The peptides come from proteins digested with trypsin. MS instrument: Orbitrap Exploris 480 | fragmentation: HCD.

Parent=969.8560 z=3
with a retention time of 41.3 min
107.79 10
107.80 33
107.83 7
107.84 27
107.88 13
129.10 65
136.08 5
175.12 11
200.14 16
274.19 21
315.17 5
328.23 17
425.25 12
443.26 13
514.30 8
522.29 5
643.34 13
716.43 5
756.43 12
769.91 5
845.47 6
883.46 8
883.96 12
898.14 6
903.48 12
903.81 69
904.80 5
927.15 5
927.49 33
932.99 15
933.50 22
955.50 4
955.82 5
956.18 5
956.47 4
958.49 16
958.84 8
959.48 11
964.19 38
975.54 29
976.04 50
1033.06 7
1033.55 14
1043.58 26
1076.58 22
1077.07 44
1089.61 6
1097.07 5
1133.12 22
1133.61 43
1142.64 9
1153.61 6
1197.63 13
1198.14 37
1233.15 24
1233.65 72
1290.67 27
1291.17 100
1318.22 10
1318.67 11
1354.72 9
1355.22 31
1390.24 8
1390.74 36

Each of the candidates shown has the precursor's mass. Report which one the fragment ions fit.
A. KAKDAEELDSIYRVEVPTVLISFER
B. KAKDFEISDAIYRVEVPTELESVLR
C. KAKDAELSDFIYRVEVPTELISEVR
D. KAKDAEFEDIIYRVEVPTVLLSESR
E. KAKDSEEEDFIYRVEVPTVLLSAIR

C
Matched b and y ions: 12 for A, 15 for B, 25 for C, 12 for D and 8 for E.

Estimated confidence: confident, 99%
What each peak is: 976.04 (y16^2 isotope); 1133.61 (y19^2 isotope); 964.19 (precursor-17^3); 975.54 (y16^2); 1290.67 (y22^2); 1043.58 (y9); 1233.15 (y21^2); 1076.58 (y18^2); 933.50 (b16^2 isotope); 1133.12 (y19^2); 274.19 (y2); 328.23 (b3); 958.49 (b9); 200.14 (b2); 932.99 (b16^2); 1033.55 (y17^2 isotope); 643.34 (b6); 443.26 (b4); 1197.63 (y20^2); 756.43 (b7); 425.25 (b4-18); 883.96 (b15^2 isotope); 175.12 (y1); 1354.72 (y23^2); 1142.64 (y10); 514.30 (b5); 883.46 (b15^2); 1390.24 (y24^2); 1033.06 (y17^2); 845.47 (y7); 716.43 (y6); 136.08 (immonium Y); 315.17 (AKD internal); 522.29 (y9^2); 927.15 (y24^3)